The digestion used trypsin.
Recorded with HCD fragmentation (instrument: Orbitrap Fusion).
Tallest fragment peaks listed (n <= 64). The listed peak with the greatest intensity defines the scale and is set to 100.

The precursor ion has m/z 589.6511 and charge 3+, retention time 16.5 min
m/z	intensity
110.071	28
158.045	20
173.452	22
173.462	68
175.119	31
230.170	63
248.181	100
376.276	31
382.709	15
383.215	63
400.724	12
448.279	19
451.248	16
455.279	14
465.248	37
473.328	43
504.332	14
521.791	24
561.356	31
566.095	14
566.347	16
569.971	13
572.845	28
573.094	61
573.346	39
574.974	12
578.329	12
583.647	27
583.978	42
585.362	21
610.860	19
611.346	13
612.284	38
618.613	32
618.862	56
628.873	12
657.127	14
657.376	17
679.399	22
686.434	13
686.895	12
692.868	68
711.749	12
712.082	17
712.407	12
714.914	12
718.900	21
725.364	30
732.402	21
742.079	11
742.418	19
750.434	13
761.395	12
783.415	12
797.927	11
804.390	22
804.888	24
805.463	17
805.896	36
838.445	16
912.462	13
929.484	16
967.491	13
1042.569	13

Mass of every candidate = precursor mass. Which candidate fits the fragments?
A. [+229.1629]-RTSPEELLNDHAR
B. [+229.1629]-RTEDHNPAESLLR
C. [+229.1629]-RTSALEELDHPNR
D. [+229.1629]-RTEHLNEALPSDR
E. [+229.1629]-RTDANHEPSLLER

The answer is A, [+229.1629]-RTSPEELLNDHAR. In terms of matched b and y ions, the counts are 14 for A, 1 for B, 1 for C, 1 for D and 2 for E.

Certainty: 0.99
Labelled peaks: [(175.119, "y1+"), (383.215, "y3+"), (612.284, "y5+"), (725.364, "y6+"), (838.445, "y7+"), (967.491, "y8+"), (400.724, "b5++"), (929.484, "b6+"), (465.248, "b6++"), (1042.569, "b7+"), (521.791, "b7++"), (578.329, "b8++"), (692.868, "b10++"), (761.395, "b11++"), (783.415, "b5-NH3+"), (912.462, "b6-NH3+"), (583.647, "precursor-H2O+++"), (583.978, "precursor-NH3+++"), (110.071, "immonium H"), (230.170, "whole tag")]